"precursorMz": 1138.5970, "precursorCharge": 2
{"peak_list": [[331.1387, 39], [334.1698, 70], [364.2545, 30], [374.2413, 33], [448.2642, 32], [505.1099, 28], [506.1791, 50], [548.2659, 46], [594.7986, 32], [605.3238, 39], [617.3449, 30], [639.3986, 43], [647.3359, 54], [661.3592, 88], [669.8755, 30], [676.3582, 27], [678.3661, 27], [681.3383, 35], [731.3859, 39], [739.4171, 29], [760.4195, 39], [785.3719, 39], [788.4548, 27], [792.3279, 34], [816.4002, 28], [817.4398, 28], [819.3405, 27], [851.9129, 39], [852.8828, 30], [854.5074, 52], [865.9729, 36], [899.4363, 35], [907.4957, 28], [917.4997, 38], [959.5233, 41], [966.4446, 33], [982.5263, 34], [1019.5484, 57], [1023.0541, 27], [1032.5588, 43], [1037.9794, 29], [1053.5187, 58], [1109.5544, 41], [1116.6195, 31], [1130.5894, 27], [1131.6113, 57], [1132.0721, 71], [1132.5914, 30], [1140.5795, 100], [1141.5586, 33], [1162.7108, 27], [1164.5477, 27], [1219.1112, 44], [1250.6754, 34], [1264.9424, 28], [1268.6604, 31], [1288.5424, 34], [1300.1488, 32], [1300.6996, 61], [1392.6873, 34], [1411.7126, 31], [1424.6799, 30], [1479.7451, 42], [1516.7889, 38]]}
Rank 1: VDVGLYLTFSYTTSIQNLNK
Match confidence: 90%
PTMs: none
Calculated mass: 2275.1736 Da
Mass error: +2.6 ppm
Share of listed intensity explained: 9%
Cleavages seen: 5 of 19
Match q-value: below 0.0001
Measured neutral mass: 2275.179 Da
Marked peaks:
374.2413  y3+
647.3359  b6+
760.4195  b7+
917.4997  y8+
1268.6604  y11+
1516.7889  y13+

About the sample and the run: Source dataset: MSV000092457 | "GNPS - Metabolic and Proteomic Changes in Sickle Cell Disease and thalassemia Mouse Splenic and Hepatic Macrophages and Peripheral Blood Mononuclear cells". Material from Mus musculus was analysed. Experimental condition: material: spleen macrophages; health: beta-thalassemia; genotype: Hbbth3/+ (heterozygous beta1/beta2 globin deletion). Enzyme: trypsin. Instrument of acquisition: timsTOF Pro 2.